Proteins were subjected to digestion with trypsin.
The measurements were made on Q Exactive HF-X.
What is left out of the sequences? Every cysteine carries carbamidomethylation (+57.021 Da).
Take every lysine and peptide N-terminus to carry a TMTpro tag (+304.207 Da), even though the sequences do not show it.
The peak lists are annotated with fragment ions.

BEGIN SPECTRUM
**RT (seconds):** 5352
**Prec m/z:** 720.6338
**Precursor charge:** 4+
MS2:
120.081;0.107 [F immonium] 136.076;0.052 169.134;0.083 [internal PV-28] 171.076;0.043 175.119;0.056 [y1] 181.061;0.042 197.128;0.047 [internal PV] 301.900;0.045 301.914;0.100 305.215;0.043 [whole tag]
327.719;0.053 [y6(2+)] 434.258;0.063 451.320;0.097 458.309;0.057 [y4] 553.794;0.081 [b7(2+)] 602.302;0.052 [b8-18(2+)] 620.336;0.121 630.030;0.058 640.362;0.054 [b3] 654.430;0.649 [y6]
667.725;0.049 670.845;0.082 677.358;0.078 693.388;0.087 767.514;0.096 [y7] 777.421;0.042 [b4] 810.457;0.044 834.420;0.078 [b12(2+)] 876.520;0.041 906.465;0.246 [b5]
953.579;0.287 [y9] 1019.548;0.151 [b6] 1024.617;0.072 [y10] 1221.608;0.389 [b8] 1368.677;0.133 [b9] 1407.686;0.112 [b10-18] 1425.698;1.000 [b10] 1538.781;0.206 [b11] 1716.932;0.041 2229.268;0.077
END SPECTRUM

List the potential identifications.
TFSHELSDFGLESTAGEIPVVAIR, very high, 99%

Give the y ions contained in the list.
y1, y4, y6, y7, y9 and y10.

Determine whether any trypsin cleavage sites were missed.
No missed sites.

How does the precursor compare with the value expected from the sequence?
The m/z should be 720.6332 in theory, so the error is +0.8 ppm.